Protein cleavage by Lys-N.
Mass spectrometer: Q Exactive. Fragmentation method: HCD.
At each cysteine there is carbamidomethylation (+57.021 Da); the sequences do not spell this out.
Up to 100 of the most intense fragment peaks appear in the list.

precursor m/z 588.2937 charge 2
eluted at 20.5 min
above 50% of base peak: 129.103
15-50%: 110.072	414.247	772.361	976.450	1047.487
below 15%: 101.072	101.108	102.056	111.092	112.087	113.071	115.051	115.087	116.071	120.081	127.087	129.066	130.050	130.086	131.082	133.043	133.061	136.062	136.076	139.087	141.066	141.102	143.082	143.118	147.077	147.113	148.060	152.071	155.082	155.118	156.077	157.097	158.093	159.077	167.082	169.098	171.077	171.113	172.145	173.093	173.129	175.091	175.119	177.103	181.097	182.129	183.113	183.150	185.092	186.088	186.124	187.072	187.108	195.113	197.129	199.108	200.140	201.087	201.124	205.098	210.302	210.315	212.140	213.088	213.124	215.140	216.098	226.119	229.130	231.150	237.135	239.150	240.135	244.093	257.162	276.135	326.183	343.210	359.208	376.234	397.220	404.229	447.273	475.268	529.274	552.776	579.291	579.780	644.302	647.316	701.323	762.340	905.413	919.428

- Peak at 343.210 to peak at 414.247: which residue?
  A residue mass of 71.037, that of alanine (A), matches the observed gap of 71.037.

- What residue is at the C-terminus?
  Alanine [A].

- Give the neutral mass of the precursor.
  M = (m/z − 1.00728) × 2 = 1174.573 Da.

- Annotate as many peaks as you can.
  343.210: y3 | 414.247: y4 | 529.274: y5 | 644.302: y6 | 701.323: y7 | 772.361: y8 | 919.428: y9 | 976.450: y10 | 1047.487: y11 | 200.140: b2 | 257.162: b3 | 404.229: b4 | 475.268: b5 | 647.316: b7 | 762.340: b8 | 229.130: y2-NH3 | 326.183: y3-NH3 | 397.220: y4-NH3 | 182.129: b2-H2O | 183.113: b2-NH3 | 239.150: b3-H2O | 240.135: b3-NH3 | 101.108: a1 | 172.145: a2 | 376.234: a4 | 447.273: a5 | 579.291: parent-H2O^2 | 579.780: parent-NH3^2 | 244.093: internal AGD | 276.135: internal AGF | 112.087: immonium R-NH3 | 120.081: immonium F

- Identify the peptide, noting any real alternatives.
  KAGFAGDDAPRA [0.99]

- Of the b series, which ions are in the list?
  b2, b3, b4, b5, b7 and b8.